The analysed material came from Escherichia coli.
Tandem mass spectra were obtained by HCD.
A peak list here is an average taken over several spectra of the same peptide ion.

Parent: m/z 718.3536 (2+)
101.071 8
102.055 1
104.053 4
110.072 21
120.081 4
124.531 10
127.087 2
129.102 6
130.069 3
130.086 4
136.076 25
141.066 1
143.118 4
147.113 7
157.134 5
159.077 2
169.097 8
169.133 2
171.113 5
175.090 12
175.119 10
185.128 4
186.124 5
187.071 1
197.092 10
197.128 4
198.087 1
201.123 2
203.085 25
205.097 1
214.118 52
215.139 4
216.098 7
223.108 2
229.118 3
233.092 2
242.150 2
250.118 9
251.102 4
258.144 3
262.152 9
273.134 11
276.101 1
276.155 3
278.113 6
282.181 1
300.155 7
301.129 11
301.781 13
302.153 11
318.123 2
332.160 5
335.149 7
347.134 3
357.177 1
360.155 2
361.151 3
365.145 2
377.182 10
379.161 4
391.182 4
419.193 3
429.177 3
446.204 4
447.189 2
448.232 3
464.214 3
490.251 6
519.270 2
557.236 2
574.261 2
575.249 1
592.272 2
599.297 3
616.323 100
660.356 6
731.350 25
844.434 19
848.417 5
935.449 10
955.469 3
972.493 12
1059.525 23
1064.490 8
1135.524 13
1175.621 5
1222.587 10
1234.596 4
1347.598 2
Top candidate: VNYSQIDPALC(cam)R (99%)
Mods: carbamidomethylation on C11 | Monoisotopic mass: 1434.6925 Da | Bond coverage: 10 of 11 | From protein: ATP-dependent RNA helicase HrpA (hrpA, P43329) | Location: 735-746
Labelled peaks: 175.12 is y1, 335.15 is y2, 448.23 is y3, 519.27 is y4, 616.32 is y5, 731.35 is y6, 844.43 is y7, 972.49 is y8, 1059.53 is y9, 1222.59 is y10, 214.12 is b2, 377.18 is b3, 464.21 is b4, 592.27 is b5, 318.12 is y2-NH3, 599.30 is y5-NH3, 357.18 is y6-H2O²⁺, 955.47 is y8-NH3, 197.09 is b2-NH3, 360.16 is b3-NH3, 446.20 is b4-H2O, 447.19 is b4-NH3, 574.26 is b5-H2O, 575.25 is b5-NH3, 186.12 is a2, 157.13 is internal AL-CO, 169.10 is internal PA, 185.13 is internal AL, 198.09 is internal SQ-H2O, 201.12 is internal ID-CO, 216.10 is internal SQ, 223.11 is internal YS-CO, 229.12 is internal ID, 233.09 is internal YS-H2O, 242.15 is internal QI, 250.12 is internal NY-CO, 251.10 is internal YS, 278.11 is internal NY, 282.18 is internal PAL, 347.13 is internal NYS-H2O, 361.15 is internal YSQ-H2O, 365.15 is internal NYS, 379.16 is internal YSQ, 101.07 is Imm-Q, 136.08 is Imm-Y